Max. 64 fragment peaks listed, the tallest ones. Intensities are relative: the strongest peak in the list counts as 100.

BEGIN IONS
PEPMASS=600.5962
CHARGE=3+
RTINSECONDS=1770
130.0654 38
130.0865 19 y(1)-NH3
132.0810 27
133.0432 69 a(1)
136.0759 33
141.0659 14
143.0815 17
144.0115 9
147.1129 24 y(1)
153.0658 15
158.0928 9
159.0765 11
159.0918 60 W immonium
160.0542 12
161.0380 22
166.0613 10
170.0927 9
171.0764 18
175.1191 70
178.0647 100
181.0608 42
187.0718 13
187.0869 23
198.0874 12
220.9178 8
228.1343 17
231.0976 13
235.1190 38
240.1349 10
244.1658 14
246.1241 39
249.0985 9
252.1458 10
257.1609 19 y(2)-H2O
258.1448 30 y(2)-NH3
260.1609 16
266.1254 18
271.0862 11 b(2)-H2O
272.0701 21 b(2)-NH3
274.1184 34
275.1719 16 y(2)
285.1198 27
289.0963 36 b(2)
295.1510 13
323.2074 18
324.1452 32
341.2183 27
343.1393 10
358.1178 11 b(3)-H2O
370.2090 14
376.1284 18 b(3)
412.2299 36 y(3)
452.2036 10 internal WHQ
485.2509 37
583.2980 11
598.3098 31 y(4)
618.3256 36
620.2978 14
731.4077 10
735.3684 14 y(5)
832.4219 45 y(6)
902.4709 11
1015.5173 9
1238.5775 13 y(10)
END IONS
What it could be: {"C(cam)QSWSSMTPHWHQK": 0.99}
Mods: carbamidomethylation on C1 | Molecular formula: C78H110N24O22S2 | Calculated monoisotopic mass: 1798.7668 Da | Mass error: -0.0 ppm | Bonds covered: 9 of 13 | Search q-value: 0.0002 | Protein: Plasminogen (PLG, A0A9L0SQ87) | Position in protein: 465-478 | Organism: Equus caballus | Measured neutral mass: 1798.767 Da

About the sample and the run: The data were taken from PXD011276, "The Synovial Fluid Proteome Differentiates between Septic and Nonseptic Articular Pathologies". Sample species: Equus caballus. Digest: trypsin. For these measurements the instrument was Q Exactive.